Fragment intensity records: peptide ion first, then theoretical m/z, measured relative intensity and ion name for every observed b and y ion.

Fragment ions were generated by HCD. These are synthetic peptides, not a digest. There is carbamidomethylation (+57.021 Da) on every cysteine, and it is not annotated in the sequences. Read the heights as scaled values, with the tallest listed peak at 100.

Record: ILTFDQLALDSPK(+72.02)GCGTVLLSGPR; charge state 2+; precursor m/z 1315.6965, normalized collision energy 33
175.119	46 (y1+)
227.175	47 (b2+)
272.172	22 (y2+)
329.193	58 (y3+)
416.225	100 (y4+)
529.309	71 (y5+)
642.393	84 (y6+)
718.377	40 (b6+)
899.531	35 (y9+)
902.498	23 (b8+)
1116.583	34 (y11+)

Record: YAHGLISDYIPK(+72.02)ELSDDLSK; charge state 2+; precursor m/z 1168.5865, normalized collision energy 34
147.113	10 (y1+)
234.145	23 (y2+)
347.229	12 (y3+)
372.167	36 (b3+)
429.188	35 (b4+)
462.256	11 (y4+)
542.272	55 (b5+)
577.283	13 (y5+)
655.356	23 (b6+)
664.315	24 (y6+)
777.399	15 (y7+)
857.415	37 (b8+)
906.441	16 (y8+)
1020.479	29 (b9+)
1052.018	7 (b18++)
1095.534	5 (b19++)
1106.558	9 (y9+)
1133.563	27 (b10+)
1203.610	100 (y10+)
1316.694	11 (y11+)
1479.758	10 (y12+)
1681.817	10 (y14+)
1794.901	7 (y15+)

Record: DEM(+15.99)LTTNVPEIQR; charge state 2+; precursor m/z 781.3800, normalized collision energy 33
175.119	28 (y1+)
245.077	10 (b2+)
303.178	10 (y2+)
392.112	55 (b3+)
416.262	8 (y3+)
505.196	7 (b4+)
606.244	5 (b5+)
642.357	100 (y5+)
707.292	3 (b6+)
741.425	20 (y6+)
855.468	29 (y7+)
920.403	3 (b8+)
956.516	61 (y8+)
1057.564	60 (y9+)
1170.648	27 (y10+)

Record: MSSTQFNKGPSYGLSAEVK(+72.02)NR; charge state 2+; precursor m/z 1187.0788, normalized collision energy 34
175.119	18 (y1+)
289.162	16 (y2+)
489.278	31 (y3+)
588.346	18 (y4+)
717.389	16 (y5+)
788.426	14 (y6+)
789.418	4 (y14++)
875.458	36 (y7+)
988.542	11 (y8+)
1045.564	57 (y9+)
1208.627	13 (y10+)
1295.659	5 (y11+)
1392.712	53 (y12+)
1449.733	100 (y13+)

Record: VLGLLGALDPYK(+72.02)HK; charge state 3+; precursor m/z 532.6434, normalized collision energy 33
147.113	10 (y1+)
213.160	26 (b2+)
270.181	19 (b3+)
284.172	25 (y2+)
372.706	24 (y5++)
383.265	4 (b4+)
430.219	6 (y6++)
484.288	13 (y3+)
486.761	5 (y7++)
522.280	4 (y8++)
550.790	10 (y9++)
607.332	13 (y10++)
647.351	9 (y4+)
744.404	100 (y5+)
859.431	33 (y6+)
972.515	22 (y7+)
1043.552	7 (y8+)
1100.573	35 (y9+)
1213.658	6 (y10+)

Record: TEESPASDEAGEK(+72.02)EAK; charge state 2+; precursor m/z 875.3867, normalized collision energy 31
147.113	14 (y1+)
218.150	14 (y2+)
231.098	100 (b2+)
347.193	12 (y3+)
360.140	51 (b3+)
447.172	26 (b4+)
524.743	1 (y9++)
544.225	4 (b5+)
547.309	32 (y4+)
615.262	4 (b6+)
652.304	52 (y12++)
676.351	12 (y5+)
695.820	17 (y13++)
702.294	6 (b7+)
733.373	31 (y6+)
760.342	1 (y14++)
804.410	32 (y7+)
817.321	3 (b8+)
933.452	33 (y8+)
946.364	2 (b9+)
1048.479	38 (y9+)
1135.511	34 (y10+)
1203.465	1 (b12+)
1206.548	12 (y11+)
1303.601	63 (y12+)
1390.633	14 (y13+)
1403.581	1 (b13+)
1519.676	5 (y14+)
1532.623	1 (b14+)

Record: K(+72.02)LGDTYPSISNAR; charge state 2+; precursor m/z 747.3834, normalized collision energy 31
175.119	27 (y1+)
246.156	4 (y2+)
314.207	26 (b2+)
360.199	3 (y3+)
371.229	22 (b3+)
447.231	25 (y4+)
454.235	2 (y8++)
486.256	11 (b4+)
560.315	5 (y5+)
587.304	10 (b5+)
590.783	1 (y11++)
647.347	10 (y6+)
744.400	100 (y7+)
750.367	4 (b6+)
847.420	1 (b7+)
907.463	26 (y8+)
934.452	2 (b8+)
1008.511	33 (y9+)
1123.538	15 (y10+)
1180.559	95 (y11+)
1248.611	1 (b11+)
1293.643	13 (y12+)

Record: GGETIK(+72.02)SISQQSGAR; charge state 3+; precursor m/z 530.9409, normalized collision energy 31
115.050	26 (b2+)
175.119	23 (y1+)
195.608	1 (y4++)
244.093	13 (b3+)
246.156	6 (y2+)
259.638	1 (y5++)
303.178	28 (y3+)
323.667	4 (y6++)
329.674	3 (b6++)
345.140	18 (b4+)
367.183	12 (y7++)
373.190	15 (b7++)
390.210	87 (y4+)
423.725	1 (y8++)
458.225	18 (b5+)
467.241	3 (y9++)
473.248	1 (b9++)
518.268	84 (y5+)
567.299	6 (y10++)
623.841	1 (y11++)
646.327	35 (y6+)
658.341	11 (b6+)
733.359	100 (y7+)
745.373	9 (b7+)
767.397	1 (y14++)
846.443	14 (y8+)
933.475	16 (y9+)
945.489	2 (b9+)
1133.591	2 (y10+)

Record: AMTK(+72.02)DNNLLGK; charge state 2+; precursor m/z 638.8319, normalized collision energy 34
147.113	26 (y1+)
203.085	56 (b2+)
204.134	100 (y2+)
304.133	10 (b3+)
317.218	54 (y3+)
430.302	23 (y4+)
504.249	4 (b4+)
544.345	54 (y5+)
619.276	4 (b5+)